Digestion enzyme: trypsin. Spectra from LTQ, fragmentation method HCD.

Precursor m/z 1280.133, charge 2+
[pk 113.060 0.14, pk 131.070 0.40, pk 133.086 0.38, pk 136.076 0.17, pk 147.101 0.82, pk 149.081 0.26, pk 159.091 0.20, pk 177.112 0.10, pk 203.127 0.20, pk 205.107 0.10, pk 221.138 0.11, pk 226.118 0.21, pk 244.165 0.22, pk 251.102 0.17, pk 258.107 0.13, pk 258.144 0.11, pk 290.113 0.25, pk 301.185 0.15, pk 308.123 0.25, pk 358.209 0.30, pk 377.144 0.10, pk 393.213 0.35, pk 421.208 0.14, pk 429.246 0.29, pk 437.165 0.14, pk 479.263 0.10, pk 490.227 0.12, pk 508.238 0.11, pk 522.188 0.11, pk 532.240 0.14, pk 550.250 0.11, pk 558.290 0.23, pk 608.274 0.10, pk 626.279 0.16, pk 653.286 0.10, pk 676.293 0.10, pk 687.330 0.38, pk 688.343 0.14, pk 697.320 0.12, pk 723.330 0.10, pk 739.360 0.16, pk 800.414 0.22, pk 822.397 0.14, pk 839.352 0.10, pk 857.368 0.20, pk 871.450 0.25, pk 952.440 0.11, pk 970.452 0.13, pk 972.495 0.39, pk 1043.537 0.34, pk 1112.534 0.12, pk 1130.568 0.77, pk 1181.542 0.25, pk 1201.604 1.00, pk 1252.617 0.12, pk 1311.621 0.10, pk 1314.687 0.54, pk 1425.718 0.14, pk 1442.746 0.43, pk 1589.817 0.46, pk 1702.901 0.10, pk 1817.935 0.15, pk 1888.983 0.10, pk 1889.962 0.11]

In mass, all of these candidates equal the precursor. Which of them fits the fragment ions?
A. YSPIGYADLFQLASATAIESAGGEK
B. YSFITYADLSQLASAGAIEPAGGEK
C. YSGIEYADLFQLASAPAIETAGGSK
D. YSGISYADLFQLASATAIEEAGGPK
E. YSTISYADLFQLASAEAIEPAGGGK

YSGISYADLFQLASATAIEEAGGPK (D).

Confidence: high, 99%
Peak annotations:
136.076 → Imm-Y
244.165 → y2
251.102 → b2
258.107 → internal EAG
258.144 → internal SGI
290.113 → b3-H2O
301.185 → y3
308.123 → b3
358.209 → y4
393.213 → a4
421.208 → b4
429.246 → y5
437.165 → internal SYAD
490.227 → b5-H2O
508.238 → b5
558.290 → y6
653.286 → b6-H2O
687.330 → y7
800.414 → y8
839.352 → b8-H2O
857.368 → b8
871.450 → y9
952.440 → b9-H2O
970.452 → b9
972.495 → y10
1043.537 → y11
1130.568 → y12
1201.604 → y13
1314.687 → y14
1425.718 → y15-NH3
1442.746 → y15
1589.817 → y16
1702.901 → y17
1817.935 → y18